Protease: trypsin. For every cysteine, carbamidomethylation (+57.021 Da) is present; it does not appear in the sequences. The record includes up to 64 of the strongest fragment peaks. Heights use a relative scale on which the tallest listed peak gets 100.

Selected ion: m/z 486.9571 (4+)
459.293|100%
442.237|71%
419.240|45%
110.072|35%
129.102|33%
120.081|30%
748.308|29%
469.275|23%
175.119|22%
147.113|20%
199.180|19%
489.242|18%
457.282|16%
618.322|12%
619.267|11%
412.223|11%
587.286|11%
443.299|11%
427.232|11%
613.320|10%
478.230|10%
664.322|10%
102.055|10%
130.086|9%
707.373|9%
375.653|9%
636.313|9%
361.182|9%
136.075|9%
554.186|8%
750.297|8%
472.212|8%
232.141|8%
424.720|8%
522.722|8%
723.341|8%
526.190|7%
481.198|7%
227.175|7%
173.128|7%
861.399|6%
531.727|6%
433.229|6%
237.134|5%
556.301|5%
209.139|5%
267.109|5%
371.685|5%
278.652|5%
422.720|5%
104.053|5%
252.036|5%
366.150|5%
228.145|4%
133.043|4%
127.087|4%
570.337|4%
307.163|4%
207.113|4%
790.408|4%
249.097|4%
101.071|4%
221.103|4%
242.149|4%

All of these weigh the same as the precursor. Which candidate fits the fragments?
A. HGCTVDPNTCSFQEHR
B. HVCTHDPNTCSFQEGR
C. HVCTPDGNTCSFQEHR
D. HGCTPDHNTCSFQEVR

Selected: B, HVCTHDPNTCSFQEGR. Matched ions (b and y): 1 for A, 11 for B, 2 for C and 1 for D.

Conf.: confident
Peaks accounted for: 101.07 Q immonium; 102.06 E immonium; 110.07 H immonium; 120.08 F immonium; 133.04 C(cam) immonium; 175.12 y1; 209.14 a2; 232.14 y2; 237.13 b2; 361.18 y3; 375.65 b6++; 472.21 y4-NH3; 481.20 b8++; 489.24 y4; 522.72 b9-H2O++; 531.73 b9++; 636.31 y5; 723.34 y6; 750.30 b6